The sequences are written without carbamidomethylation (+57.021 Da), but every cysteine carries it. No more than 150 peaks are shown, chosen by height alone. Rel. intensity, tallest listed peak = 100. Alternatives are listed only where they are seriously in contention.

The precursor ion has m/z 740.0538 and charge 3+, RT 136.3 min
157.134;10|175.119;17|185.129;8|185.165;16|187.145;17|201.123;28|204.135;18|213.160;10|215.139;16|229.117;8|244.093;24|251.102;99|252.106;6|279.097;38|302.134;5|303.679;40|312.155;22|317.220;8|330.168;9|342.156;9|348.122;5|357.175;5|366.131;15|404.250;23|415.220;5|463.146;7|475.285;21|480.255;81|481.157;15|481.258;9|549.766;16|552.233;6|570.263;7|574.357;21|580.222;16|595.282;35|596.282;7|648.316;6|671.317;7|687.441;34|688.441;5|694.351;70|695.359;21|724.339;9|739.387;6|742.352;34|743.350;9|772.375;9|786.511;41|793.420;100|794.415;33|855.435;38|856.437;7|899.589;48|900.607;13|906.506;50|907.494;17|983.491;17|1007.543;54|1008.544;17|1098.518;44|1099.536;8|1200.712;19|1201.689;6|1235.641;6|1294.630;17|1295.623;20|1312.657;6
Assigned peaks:
int. AL-28: 157.134
y1: 175.119
int. AL: 185.129
int. IV-28: 185.165
int. LT-28: 187.145
int. LD-28: 201.123
int. IV: 213.160
int. LT: 215.139
int. LD: 229.117
int. QD: 244.093
int. LDT-18: 312.155
int. LDT: 330.168
b3: 342.156
int. LQD: 357.175
y4: 480.255
y4 13C: 481.258
b10^2: 549.766
b5: 570.263
y5: 595.282
y5 13C: 596.282
b12-17^2: 648.316
b6: 671.317
y6: 694.351
y6 13C: 695.359
b7-18: 724.339
b7: 742.352
b7 13C: 743.350
y7: 793.420
b8: 855.435
b8 13C: 856.437
y8: 906.506
b9: 983.491
y9: 1007.543
y9 13C: 1008.544
b10: 1098.518
b12-18: 1294.630
b12-17: 1295.623
b12: 1312.657
Proposed peptides: {"FGHLDTALQDLTIVVDGFTR": "99%"}
Modified residues: none; Molecular formula: C100H156N26O31; Precursor mass error: -1.5 ppm; Share of listed intensity explained: 60%; Backbone bonds with an ion: 14 of 19; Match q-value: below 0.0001; Protein match: ATP-dependent helicase/deoxyribonuclease subunit B (rexB, A0AAX1K2X4); Protein positions: 178-197; Precursor neutral mass: 2217.140 Da; Stretches of unproven order: F1-H3, L4-D5, G17-T19
Probable second peptide in the scan: DYSDVLVLVASIGK (2+), giving y2 204.135, b2 279.097, y3 317.220, b3 366.131, y4 404.250, y5 475.285, b4 481.157, y6 574.357, b5 580.222, y7 687.441, y8 786.511, y9 899.589, y12 1200.712

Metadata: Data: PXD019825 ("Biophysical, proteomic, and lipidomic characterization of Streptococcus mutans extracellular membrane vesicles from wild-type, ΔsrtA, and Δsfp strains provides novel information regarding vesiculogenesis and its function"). Source organism: Streptococcus mutans serotype C. Enzyme: trypsin. The spectra were recorded on Q Exactive HF.